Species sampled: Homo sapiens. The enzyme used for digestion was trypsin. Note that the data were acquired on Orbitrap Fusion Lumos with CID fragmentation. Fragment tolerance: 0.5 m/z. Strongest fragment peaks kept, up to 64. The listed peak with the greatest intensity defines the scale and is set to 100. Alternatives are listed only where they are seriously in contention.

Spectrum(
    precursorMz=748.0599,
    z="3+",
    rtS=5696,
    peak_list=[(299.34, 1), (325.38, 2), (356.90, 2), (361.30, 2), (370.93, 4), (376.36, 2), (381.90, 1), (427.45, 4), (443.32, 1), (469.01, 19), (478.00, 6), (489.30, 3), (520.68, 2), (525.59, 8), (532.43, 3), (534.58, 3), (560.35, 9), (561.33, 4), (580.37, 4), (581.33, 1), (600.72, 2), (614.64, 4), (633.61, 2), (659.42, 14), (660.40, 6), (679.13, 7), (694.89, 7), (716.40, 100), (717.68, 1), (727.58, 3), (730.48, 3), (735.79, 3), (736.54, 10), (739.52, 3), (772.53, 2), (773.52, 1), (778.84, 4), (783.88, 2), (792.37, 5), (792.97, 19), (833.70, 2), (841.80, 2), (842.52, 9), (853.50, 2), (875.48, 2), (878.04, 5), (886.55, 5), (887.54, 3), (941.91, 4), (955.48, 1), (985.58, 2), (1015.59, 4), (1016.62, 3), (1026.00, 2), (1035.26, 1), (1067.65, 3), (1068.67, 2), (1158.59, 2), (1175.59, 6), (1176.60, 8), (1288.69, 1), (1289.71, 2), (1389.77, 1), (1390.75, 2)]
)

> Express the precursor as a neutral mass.
Neutral mass: 2241.158 Da; formula: (m/z − 1.00728) × 3.

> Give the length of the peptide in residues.
The peptide is 17 residues long.

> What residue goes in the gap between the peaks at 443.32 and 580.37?
A residue mass of 137.06, that of histidine (H), matches the observed gap of 137.05.

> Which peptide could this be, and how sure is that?
(tmt)-VNHC(cam)LTIC(cam)ENIVAQSVR
Posterior probability: 0.99

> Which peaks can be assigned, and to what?
| m/z | ion |
|---|---|
| 361.30 | y(3) |
| 370.93 | b(4)++ |
| 427.45 | b(5)++ |
| 443.32 | b(2) |
| 469.01 | b(6)-H2O++ |
| 478.00 | b(6)++ |
| 489.30 | y(4) |
| 525.59 | b(7)-H2O++ |
| 560.35 | y(5) |
| 561.33 | y(5) M+1 |
| 580.37 | b(3) |
| 581.33 | b(3) M+1 |
| 659.42 | y(6) |
| 660.40 | y(6) M+1 |
| 735.79 | b(10)++ |
| 772.53 | y(7) |
| 773.52 | y(7) M+1 |
| 792.37 | b(11)++ |
| 853.50 | b(5) |
| 886.55 | y(8) |
| 887.54 | y(8) M+1 |
| 1015.59 | y(9) |
| 1067.65 | b(7) |
| 1068.67 | b(7) M+1 |
| 1158.59 | y(10)-NH3 |
| 1175.59 | y(10) |
| 1288.69 | y(11) |
| 1389.77 | y(12) |

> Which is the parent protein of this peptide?
Huntingtin (HTT, P42858), residues 100 to 116.

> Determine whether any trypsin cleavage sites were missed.
None were missed.

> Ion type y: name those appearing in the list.
y3, y4, y5, y6, y7, y8, y9, y10, y11 and y12.